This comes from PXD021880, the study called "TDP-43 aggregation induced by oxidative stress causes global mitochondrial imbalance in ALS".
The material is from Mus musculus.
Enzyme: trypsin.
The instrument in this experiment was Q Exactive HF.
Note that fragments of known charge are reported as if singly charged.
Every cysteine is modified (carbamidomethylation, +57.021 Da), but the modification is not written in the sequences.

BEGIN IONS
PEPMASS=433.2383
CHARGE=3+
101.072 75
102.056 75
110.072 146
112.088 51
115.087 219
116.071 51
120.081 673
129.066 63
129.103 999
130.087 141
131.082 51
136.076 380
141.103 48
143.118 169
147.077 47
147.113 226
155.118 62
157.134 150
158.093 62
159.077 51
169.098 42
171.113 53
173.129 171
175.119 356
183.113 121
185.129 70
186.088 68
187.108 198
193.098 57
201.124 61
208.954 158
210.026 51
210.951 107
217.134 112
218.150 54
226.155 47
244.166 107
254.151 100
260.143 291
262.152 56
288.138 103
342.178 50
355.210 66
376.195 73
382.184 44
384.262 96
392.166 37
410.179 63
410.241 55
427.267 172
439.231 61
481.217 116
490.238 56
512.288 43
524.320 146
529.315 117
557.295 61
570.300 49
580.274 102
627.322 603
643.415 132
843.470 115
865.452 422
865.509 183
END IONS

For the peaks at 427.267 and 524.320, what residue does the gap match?
Between the peaks lies a gap of 97.053, matching proline (P), for which the residue mass is 97.053.

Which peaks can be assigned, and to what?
[(147.113, "y1"), (218.150, "y2"), (355.210, "y3"), (570.300, "y6"), (627.322, "y7"), (427.267, "b4"), (524.320, "b5"), (129.103, "y1-H2O"), (130.087, "y1-NH3"), (201.124, "y2-NH3"), (410.241, "b4-NH3"), (254.151, "b5-NH3^2"), (186.088, "internal GGA"), (110.072, "H immonium"), (120.081, "F immonium")]

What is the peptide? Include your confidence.
LKANPFGGASHAK
Certainty: probable
Close rivals: none found